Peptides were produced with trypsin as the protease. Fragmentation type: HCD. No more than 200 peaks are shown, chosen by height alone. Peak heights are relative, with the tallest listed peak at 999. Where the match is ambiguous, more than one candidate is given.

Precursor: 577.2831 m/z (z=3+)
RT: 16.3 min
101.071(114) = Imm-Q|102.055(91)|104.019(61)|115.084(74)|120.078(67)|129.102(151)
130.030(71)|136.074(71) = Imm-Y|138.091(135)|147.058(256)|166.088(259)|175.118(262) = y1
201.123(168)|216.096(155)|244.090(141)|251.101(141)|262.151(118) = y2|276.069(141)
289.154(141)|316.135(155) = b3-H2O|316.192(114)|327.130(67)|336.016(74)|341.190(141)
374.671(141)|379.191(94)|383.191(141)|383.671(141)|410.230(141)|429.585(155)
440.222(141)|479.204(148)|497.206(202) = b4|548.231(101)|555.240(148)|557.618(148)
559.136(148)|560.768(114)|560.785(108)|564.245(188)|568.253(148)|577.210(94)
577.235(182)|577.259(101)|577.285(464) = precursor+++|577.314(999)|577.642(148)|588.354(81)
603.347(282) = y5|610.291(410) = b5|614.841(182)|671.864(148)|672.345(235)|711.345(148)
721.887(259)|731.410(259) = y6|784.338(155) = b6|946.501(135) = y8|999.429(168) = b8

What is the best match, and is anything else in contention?
VM(+15.99)SYIC(+71.04)SQQDILSR
Est. probability: 90%